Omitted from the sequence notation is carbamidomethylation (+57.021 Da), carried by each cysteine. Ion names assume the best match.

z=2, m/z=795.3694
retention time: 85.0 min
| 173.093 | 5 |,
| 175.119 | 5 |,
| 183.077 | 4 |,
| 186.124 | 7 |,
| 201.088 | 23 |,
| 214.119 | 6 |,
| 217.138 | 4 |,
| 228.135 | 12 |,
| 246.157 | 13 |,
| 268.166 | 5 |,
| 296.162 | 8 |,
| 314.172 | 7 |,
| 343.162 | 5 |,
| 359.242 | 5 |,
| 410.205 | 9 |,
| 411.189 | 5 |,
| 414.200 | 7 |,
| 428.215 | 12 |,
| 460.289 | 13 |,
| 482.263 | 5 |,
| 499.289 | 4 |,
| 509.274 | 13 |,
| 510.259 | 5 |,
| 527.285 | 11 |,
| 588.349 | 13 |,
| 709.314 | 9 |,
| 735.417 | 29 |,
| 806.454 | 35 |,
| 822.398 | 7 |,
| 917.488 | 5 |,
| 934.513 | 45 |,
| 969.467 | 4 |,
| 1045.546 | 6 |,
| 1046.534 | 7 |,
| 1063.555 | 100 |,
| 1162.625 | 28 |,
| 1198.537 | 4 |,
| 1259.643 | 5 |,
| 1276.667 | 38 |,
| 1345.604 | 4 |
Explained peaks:
* 175.12 = y1
* 217.14 = a2
* 246.16 = y2
* 709.31 = y7
* 822.40 = y8
* 969.47 = y9
* 1198.54 = y11
* 1345.60 = y12
Putative peptide: LMFNDFLSSSSDAR (good)
Bond coverage: 7 of 13
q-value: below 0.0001
Observed mass: 1588.724 Da
Probable co-eluting peptide: EAINVEQAFQTIAR [z=2] - b2 201.09, b3 314.17, y3 359.24, b4 428.22, y4 460.29, b5 527.29, y5 588.35, y6 735.42, y7 806.45, y8 934.51, y9 1063.56, y10 1162.63, y11 1276.67

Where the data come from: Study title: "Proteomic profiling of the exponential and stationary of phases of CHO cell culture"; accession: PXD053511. The sample derives from Cricetulus griseus. Conditions of this sample: strain: CHO-K1GS (non-antibody producing); material: cell pellet; medium: CD FortiCHO with 4 mM L-glutamine; treatment: cycloheximide before harvest; dose: 100 µg/ml for 5 min; time: 96 h (exponential phase). Protease for the digest: trypsin. Data were collected with HCD fragmentation on Orbitrap Eclipse.